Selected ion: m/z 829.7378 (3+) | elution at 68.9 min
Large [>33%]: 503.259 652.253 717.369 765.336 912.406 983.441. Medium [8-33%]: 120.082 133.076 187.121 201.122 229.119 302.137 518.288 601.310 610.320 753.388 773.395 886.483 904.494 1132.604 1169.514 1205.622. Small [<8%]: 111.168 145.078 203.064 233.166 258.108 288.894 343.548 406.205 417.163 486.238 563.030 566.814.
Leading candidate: EVGTPHGIILDSVDAAFIC(+45.99)PGSSR
Conf.: 0.99
Close rivals: nothing close
Modified residues: methylthio (MMTS) blocking on C19
Chemical formula: C107H171N29O35S2
Calculated monoisotopic mass: 2486.1934 Da
Precursor error: -0.7 ppm
Intensity explained: 85%
Backbone bonds with an ion: 12 of 23
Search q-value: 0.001
From protein: Hemopexin (HPX, P02790)
Position in protein: 348-371
Protein's organism: Homo sapiens
Neutral mass: 2486.192 Da
Matched peaks:
120.082,imm(F)
201.122,a2
229.119,b2
258.108,internal-DAA
302.137,internal-DSV
406.205,y4
417.163,internal-DSVD
486.238,y5-NH3
503.259,y5
566.814,b11^2+
601.310,b12-H2O^2+
610.320,b12^2+
652.253,y6
717.369,b14^2+
765.336,y7
773.395,b8-H2O
886.483,b9-H2O
904.494,b9
912.406,y8
983.441,y9
1132.604,b11
1169.514,y11

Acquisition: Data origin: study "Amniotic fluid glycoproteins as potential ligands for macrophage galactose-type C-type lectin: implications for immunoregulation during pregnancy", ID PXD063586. Sample origin: Homo sapiens. Digested with trypsin. Analysis was carried out on Orbitrap Exploris 480.